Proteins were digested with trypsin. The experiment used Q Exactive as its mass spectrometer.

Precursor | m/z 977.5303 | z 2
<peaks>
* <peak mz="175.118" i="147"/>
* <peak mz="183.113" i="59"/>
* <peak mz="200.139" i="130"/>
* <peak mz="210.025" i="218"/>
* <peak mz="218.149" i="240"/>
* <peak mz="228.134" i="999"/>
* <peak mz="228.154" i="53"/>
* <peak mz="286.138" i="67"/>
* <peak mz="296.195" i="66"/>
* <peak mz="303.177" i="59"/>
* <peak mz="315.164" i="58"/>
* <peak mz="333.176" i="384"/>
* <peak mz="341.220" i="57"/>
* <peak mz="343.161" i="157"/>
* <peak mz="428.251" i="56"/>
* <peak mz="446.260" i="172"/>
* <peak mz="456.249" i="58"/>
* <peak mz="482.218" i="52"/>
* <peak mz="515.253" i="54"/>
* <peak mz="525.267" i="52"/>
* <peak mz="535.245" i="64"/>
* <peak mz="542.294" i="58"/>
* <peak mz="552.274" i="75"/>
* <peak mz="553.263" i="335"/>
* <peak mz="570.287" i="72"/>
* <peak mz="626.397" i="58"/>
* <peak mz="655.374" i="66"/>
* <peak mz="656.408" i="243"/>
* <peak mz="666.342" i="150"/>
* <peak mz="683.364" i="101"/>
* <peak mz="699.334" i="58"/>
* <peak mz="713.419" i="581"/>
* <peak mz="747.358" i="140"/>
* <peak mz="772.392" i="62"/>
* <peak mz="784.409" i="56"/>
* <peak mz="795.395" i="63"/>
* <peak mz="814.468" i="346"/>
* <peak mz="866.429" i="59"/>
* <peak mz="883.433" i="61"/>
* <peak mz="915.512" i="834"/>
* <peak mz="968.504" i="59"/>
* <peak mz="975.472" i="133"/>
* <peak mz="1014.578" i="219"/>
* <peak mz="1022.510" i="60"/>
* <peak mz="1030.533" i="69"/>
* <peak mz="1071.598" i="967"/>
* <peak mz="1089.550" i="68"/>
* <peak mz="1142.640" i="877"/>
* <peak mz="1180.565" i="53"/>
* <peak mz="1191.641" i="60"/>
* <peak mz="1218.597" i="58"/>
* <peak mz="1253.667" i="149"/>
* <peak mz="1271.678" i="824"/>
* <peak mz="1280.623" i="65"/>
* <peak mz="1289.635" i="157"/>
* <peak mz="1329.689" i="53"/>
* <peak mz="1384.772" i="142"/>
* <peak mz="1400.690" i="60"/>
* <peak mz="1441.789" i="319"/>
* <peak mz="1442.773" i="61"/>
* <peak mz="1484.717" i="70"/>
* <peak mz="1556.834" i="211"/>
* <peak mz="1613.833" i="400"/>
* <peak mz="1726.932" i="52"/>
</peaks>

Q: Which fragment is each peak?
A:
- 218.15: y2+
- 333.18: y3+
- 446.26: y4+
- 656.41: y6+
- 713.42: y7+
- 814.47: y8+
- 915.51: y9+
- 1014.58: y10+
- 1071.60: y11+
- 1142.64: y12+
- 1271.68: y13+
- 1384.77: y14+
- 1441.79: y15+
- 1556.83: y16+
- 1613.83: y17+
- 1726.93: y18+
- 228.13: b2+
- 341.22: b3+
- 570.29: b6+
- 683.36: b7+
- 315.16: y3-H2O+
- 428.25: y4-H2O+
- 1253.67: y13-H2O+
- 552.27: b6-H2O+
- 553.26: b6-NH3+
- 666.34: b7-NH3+
- 795.40: b8-NH3+
- 866.43: b9-NH3+
- 1022.51: b11-NH3+
- 1280.62: b14-H2O+
- 200.14: a2+
- 542.29: a6+
- 655.37: a7+
- 968.50: prec-H2O++
- 286.14: internal-IGN[+0.9840]
- 343.16: internal-IGN[+0.9840]G

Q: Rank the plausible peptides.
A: LNIGN[+0.9840]GLEAGVTTGPLIDAK
How sure: fairly high